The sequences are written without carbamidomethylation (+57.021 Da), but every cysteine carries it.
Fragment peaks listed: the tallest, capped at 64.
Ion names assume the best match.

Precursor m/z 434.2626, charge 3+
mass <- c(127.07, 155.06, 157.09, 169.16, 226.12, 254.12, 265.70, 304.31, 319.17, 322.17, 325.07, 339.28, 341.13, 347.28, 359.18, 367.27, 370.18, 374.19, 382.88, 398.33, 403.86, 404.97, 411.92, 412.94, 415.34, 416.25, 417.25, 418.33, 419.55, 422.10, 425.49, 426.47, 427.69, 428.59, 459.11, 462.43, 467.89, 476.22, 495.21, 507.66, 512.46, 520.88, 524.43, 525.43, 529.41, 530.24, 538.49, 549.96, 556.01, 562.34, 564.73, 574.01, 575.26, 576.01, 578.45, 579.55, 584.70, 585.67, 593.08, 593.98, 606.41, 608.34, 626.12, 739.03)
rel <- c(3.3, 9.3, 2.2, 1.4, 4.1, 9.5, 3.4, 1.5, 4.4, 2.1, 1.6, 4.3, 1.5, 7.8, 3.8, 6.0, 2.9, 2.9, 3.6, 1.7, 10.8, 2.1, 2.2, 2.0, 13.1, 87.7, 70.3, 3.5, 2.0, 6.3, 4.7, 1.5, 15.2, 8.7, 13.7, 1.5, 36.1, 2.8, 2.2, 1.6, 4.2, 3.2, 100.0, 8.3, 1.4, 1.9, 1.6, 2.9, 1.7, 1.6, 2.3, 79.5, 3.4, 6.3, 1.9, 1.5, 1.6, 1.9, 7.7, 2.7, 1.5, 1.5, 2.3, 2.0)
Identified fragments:
mz,ion
524.43,y8++
416.25,y3
574.01,y9++
467.89,y7++
415.34,y10+++
403.86,y6++
254.12,b3
155.06,b2
347.28,y5++
367.27,b4
226.12,a3
127.07,a2
495.21,b5
157.09,y1-H2O
Proposed sequence: GPVLQLYNLKR
Est. probability: 99%
Modified residues: none
Molecular formula: C60H101N17O15
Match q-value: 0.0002
Source protein: Cell surface glycoprotein MUC18 (MCAM, F6QTC2)
Position in protein: 389-399
Measured neutral mass: 1299.766 Da

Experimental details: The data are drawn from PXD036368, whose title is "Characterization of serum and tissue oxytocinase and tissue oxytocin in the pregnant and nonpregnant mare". The biological material was derived from Equus caballus. Tissue homogenized in RIPA buffer, SDS-PAGE, gel bands excised, in-gel trypsin digestion; nanoLC on PepMap C18 with a 60 min gradient, Orbitrap Fusion positive mode, DDA with CID ion-trap MS/MS. Digestion protease: trypsin. Instrument | Orbitrap Fusion. Fragment m/z values are accurate only to about 0.5.